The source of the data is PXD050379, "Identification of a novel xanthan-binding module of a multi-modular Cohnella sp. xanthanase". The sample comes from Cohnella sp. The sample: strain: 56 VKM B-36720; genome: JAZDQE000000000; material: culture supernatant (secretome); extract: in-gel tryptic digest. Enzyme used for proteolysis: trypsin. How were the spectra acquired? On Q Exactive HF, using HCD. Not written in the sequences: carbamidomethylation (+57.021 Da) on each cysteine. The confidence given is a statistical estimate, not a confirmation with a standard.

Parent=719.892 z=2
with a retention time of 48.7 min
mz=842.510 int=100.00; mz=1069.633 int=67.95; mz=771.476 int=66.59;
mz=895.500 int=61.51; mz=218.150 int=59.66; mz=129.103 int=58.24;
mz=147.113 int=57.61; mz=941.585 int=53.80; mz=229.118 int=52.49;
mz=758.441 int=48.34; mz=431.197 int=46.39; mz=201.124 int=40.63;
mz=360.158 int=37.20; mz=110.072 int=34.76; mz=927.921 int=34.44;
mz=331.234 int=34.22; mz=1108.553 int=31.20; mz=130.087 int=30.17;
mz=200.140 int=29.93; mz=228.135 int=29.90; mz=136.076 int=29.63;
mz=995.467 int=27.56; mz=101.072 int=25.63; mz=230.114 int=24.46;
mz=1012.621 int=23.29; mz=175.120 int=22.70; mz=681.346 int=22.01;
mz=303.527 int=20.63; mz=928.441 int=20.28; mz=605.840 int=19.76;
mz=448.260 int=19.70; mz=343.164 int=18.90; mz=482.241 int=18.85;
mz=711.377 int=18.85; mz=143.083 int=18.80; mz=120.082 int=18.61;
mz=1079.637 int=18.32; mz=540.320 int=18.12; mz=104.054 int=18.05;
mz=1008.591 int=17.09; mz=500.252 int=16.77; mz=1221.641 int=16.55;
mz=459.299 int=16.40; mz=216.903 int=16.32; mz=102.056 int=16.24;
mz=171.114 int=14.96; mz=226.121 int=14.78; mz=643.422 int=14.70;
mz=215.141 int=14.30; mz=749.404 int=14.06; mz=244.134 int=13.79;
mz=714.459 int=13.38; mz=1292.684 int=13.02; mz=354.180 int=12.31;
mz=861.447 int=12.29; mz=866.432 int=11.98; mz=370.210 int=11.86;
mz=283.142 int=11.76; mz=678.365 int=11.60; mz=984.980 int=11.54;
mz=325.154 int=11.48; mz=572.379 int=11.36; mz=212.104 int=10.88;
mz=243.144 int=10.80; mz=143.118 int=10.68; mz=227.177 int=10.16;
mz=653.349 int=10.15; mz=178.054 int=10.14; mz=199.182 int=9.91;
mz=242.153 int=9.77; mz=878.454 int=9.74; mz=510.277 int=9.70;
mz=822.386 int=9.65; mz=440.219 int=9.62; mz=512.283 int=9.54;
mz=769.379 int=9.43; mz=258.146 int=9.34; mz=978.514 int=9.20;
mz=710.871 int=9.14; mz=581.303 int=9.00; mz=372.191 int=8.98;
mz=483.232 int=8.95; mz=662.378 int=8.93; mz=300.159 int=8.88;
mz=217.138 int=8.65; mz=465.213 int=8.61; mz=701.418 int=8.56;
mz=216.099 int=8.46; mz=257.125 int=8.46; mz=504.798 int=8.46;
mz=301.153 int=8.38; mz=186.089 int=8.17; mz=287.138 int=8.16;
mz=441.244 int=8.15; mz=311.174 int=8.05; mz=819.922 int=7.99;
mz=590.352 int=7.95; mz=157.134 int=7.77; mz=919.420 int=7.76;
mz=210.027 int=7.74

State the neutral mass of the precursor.
Using (m/z − 1.00728) × 2, the mass is 1437.769 Da.

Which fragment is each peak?
y_8 895.500; y_2 218.150; y_1-H2O 129.103; y_1 147.113; b_2 229.118; y_7 758.441; b_4 431.197; a_2 201.124; b_3 360.158; imm H 110.072; y_3 331.234; b_10 1108.553; y_1-NH3 130.087; y_2-H2O 200.140; b_9 995.467; imm Q 101.072; b_6 681.346; y_11++ 605.840; y_8++ 448.260; precursor-NH3++ 711.377; y_10 1079.637; y_10++ 540.320; imm M 104.054; y_9 1008.591; b_11 1221.641; imm E 102.056; b_12 1292.684; b_8 866.432; a_6 653.349; precursor-H2O++ 710.871; y_12++ 662.378; y_6 701.418; y_9++ 504.798

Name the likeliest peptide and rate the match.
DLMALHGQEILAK
Estimated probability: 99%

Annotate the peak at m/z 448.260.
m/z 448.260: y_8++, the last 8 residues (HGQEILAK), charge 2+.